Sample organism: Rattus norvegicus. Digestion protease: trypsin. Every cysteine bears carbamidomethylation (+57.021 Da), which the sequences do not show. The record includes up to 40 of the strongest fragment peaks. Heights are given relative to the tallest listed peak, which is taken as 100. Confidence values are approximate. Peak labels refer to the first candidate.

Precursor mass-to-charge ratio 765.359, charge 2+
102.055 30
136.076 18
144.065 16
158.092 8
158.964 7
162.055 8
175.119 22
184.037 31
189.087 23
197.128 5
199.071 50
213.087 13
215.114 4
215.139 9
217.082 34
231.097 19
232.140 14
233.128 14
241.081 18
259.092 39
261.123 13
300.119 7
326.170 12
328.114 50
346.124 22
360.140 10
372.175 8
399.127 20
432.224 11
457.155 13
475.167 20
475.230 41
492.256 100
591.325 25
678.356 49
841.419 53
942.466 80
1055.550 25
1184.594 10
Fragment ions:
* 175.119 = y1 +R
* 232.140 = y2 +G
* 492.256 = y4 +PY
* 591.325 = y5 +V
* 678.356 = y6 +S
* 841.419 = y7 +Y
* 942.466 = y8 +T
* 1055.550 = y9 +L
* 1184.594 = y10 +E
* 217.082 = b2 +DT
* 346.124 = b3 +E
* 475.167 = b4 +E
* 158.092 = y1-NH3
* 215.114 = y2-NH3
* 475.230 = y4-NH3
* 199.071 = b2-H2O
* 328.114 = b3-H2O
* 457.155 = b4-H2O
* 189.087 = a2
* 197.128 = int(VP)
* 213.087 = int(TE-H2O)
* 215.139 = int(LT)
* 231.097 = int(TE)
* 233.128 = int(PY-CO)
* 241.081 = int(EE-H2O)
* 259.092 = int(EE)
* 261.123 = int(PY)
* 360.140 = int(TEE)
* 372.175 = int(EEL)
* 102.055 = imm. E
* 136.076 = imm. Y
Suggested sequence: DTEELTYSVPYGR [99%]
Modified residues: none
Formula: C67H100N16O25
Intensity explained: 88%
Order not fixed by the main ion series: D1-T2, P10-Y11